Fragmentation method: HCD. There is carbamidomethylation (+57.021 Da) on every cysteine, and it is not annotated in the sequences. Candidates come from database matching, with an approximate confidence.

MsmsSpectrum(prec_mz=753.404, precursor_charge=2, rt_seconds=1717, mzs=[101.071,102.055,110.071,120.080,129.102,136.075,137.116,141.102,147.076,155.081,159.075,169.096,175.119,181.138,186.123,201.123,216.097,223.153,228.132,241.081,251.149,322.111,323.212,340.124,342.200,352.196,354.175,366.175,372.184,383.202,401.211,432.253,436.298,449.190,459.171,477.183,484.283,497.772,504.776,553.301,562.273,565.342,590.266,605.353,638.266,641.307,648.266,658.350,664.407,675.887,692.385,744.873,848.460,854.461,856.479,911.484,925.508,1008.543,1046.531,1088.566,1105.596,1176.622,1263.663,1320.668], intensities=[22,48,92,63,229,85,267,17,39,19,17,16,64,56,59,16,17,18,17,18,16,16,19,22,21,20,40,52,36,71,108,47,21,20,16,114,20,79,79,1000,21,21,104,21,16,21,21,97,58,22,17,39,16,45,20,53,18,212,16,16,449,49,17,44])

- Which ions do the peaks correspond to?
  175.119	y1
432.253	y4
658.350	y6
854.461	y8
911.484	y9
1008.543	y10
504.776	y10++
1105.596	y11
553.301	y11++
1176.622	y12
1263.663	y13
1320.668	y14
186.123	b2
401.211	b5
848.460	b10
1088.566	y11-NH3
169.096	b2-NH3
383.202	b5-H2O
155.081	internal PG
159.075	internal SA
201.123	internal SI
216.097	internal GSA
102.055	imm(E)

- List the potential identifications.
  GKGSAPPGPVPEGSIR (99%)

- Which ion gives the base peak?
  The identity of the m/z 553.301 peak is y11++: the last 11 residues (PPGPVPEGSIR), charge 2+.